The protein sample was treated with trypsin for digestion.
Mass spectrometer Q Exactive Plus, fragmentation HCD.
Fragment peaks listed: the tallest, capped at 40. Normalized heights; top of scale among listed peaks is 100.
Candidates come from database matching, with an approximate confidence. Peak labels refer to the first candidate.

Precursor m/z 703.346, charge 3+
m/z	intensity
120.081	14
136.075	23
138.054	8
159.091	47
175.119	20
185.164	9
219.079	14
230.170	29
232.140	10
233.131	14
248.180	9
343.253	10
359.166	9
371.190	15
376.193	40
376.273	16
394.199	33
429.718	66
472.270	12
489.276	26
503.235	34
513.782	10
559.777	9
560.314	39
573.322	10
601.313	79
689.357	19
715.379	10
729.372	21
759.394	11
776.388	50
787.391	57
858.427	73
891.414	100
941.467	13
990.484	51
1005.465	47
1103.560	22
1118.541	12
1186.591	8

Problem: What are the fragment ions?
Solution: 175.119 = y1 +R, 232.140 = y2 +G, 376.193 = y4 +GS, 489.276 = y5 +L, 560.314 = y6 +A, 689.357 = y7 +E, 776.388 = y8 +S, 891.414 = y9 +D, 990.484 = y10 +V, 1103.560 = y11 +L, 472.270 = b3 +(+229.16)-NAG, 601.313 = b4 +E, 787.391 = b5 +W, 858.427 = b6 +A, 1005.465 = b7 +M(+15.99), 1118.541 = b8 +L, 359.166 = y4-NH3, 941.467 = b7-CH4SO, 573.322 = a4, 759.394 = a5, 219.079 = internal-AM(+15.99), 371.190 = internal-EALG, 159.091 = W immonium, 230.170 = intact tag

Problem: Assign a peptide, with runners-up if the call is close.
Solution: (+229.16)-NAGEWAM(+15.99)LVDSEALGSGR
Certainty: very strong
Next best: none close

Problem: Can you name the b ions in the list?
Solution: b3, b4, b5, b6, b7 and b8.

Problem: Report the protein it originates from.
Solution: Peptidase S9 (EKJ_19650, A0A3T1CJT4), residues 82 to 99; the same sequence is also encoded elsewhere (other genes: 1).

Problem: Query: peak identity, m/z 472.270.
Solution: The signal at m/z 472.270 is annotated b3: the first 3 residues (NAG), charge 1+.